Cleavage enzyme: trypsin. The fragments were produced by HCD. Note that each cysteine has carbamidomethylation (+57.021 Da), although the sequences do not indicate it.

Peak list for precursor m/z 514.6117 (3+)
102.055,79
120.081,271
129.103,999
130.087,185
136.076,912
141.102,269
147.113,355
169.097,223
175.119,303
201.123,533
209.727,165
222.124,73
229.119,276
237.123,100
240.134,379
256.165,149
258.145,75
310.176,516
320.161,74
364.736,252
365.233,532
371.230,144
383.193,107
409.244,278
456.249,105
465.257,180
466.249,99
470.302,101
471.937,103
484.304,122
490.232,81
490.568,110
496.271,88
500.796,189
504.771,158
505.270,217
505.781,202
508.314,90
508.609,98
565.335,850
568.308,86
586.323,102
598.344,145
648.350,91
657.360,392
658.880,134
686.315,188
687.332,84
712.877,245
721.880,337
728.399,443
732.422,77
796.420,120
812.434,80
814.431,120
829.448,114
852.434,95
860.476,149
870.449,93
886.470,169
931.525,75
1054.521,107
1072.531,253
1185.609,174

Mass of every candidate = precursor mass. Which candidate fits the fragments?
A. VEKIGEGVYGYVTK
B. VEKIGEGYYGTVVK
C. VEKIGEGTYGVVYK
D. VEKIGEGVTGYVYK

C

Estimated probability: 0.99
Fragment matches: 147.113 -> y1, 310.176 -> y2, 409.244 -> y3, 508.314 -> y4, 565.335 -> y5, 728.399 -> y6, 829.448 -> y7, 886.470 -> y8, 1072.531 -> y10, 1185.609 -> y11, 657.360 -> y12^2, 721.880 -> y13^2, 229.119 -> b2, 470.302 -> b4, 814.431 -> b8, 129.103 -> y1-18, 130.087 -> y1-17, 1054.521 -> y10-18, 648.350 -> y12-18^2, 712.877 -> y13-18^2, 796.420 -> b8-18, 201.123 -> a2, 508.609 -> precursor-18^3, 240.134 -> internal-EK-18, 256.165 -> internal-GVV, 258.145 -> internal-EK, 320.161 -> internal-YGV, 371.230 -> internal-EKI, 102.055 -> imm. E, 136.076 -> imm. Y